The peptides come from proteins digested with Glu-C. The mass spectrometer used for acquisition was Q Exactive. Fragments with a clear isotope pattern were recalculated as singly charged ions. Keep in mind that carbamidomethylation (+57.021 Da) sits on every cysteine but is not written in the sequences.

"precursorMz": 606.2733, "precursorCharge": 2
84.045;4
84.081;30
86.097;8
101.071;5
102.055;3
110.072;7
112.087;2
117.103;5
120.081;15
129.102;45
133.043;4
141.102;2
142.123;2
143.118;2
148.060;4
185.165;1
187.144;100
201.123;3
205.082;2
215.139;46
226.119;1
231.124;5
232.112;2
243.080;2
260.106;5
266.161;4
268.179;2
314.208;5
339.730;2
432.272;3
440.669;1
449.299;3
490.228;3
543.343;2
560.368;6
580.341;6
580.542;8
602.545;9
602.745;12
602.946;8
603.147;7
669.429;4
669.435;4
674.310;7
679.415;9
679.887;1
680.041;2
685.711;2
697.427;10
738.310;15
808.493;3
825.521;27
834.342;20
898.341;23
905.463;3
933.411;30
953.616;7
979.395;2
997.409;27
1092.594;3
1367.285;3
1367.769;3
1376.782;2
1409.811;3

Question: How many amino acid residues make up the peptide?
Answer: 10 residues in total.

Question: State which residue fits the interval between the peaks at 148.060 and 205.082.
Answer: It works out to 57.022, which fits glycine (G) (residue mass 57.021).

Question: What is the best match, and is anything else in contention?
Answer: TIVCTM(+15.99)REGE
ID confidence: near certain

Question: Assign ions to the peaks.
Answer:
imm E-H2O 84.045
imm L/I 86.097
imm E 102.055
imm R-NH3 112.087
imm C(cam) 133.043
y1 148.060
a2 187.144
y2 205.082
b2 215.139
int VC-CO 232.112
int VC 260.106
b3 314.208
y7-H2O^2 440.669
y4 490.228
y6-CH4SO 674.310
y6 738.310
y7-CH4SO 834.342
y7 898.341
y8-CH4SO 933.411
y8-H2O 979.395
y8 997.409

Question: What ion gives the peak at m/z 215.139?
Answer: At m/z 215.139: b2, corresponding to the first 2 residues (TI), charge 1+.

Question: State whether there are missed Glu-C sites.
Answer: Missed after E8; count 1.